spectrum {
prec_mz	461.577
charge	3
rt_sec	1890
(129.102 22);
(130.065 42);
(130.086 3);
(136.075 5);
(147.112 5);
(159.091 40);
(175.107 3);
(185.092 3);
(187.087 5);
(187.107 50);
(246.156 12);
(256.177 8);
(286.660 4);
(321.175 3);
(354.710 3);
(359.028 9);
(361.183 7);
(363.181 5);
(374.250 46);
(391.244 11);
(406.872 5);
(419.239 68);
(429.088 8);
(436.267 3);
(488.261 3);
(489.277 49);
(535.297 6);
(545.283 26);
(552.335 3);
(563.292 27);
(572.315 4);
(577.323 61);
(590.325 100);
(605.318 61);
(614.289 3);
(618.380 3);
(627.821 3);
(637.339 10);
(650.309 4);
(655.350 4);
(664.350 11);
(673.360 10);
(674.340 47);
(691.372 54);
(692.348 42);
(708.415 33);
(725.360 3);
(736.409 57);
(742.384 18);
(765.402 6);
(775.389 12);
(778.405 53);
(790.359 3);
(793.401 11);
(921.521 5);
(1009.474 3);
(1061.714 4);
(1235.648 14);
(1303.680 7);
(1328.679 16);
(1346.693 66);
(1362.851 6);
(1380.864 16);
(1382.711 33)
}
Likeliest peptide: RVYWSTTDARK, high, 99%
Calculated mass: 1381.7102 Da | Intensity explained: 60% | Backbone bonds with an ion: 8 of 10 | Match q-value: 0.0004 | Protein: Histone-lysine N-methyltransferase 2A (KMT2A, Q03164) | Organism: Homo sapiens | Observed mass: 1381.709 Da
Identified fragments:
| m/z | ion |
|---|---|
| 129.102 | y1-H2O |
| 130.086 | y1-NH3 |
| 136.075 | imm(Y) |
| 147.112 | y1 |
| 159.091 | imm(W) |
| 256.177 | b2 |
| 286.660 | y5-H2O++ |
| 374.250 | y3 |
| 391.244 | a3 |
| 419.239 | b3 |
| 489.277 | y4 |
| 572.315 | y5-H2O |
| 577.323 | a4 |
| 590.325 | y5 |
| 605.318 | b4 |
| 673.360 | y6-H2O |
| 674.340 | b5-H2O |
| 691.372 | y6 |
| 692.348 | b5 |
| 765.402 | a6 |
| 775.389 | b6-H2O |
| 778.405 | y7 |
| 793.401 | b6 |
| 1009.474 | b8 |
| 1382.711 | p |

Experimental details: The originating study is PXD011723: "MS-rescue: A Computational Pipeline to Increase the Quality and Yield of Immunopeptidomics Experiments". The sample comes from Homo sapiens. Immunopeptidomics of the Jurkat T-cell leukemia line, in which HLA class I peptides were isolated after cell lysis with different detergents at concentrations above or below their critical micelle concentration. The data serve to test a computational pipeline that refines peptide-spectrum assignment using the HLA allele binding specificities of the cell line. A protease was not used on the sample before the peptides were measured. Which instrument? Orbitrap Fusion Lumos.